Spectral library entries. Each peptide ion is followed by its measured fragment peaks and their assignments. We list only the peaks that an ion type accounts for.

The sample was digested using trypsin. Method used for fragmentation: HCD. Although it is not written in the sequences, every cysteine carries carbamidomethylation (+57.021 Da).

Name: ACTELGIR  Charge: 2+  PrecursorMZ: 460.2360
    74.060 (I=25) "imm T"
    84.045 (I=28) "imm E-H2O"
    86.097 (I=100) "imm L/I"
    102.055 (I=10) "imm E"
    112.087 (I=4) "imm R-NH3"
    133.043 (I=18) "imm C(cam)"
    158.092 (I=6) "y1-NH3"
    175.118 (I=37) "y1"
    204.080 (I=27) "a2"
    232.074 (I=33) "b2"
    271.174 (I=3) "y2-NH3"
    288.202 (I=6) "y2"
    328.197 (I=5) "y3-NH3"
    335.697 (I=7) "y6-H2O^2"
    345.223 (I=30) "y3"
    415.711 (I=4) "y7-H2O^2"
    424.717 (I=3) "y7^2"
    441.281 (I=5) "y4-NH3"
    458.307 (I=39) "y4"
    587.350 (I=31) "y5"
    670.386 (I=3) "y6-H2O"
    688.396 (I=79) "y6"
    848.429 (I=3) "y7"
Reliability: secure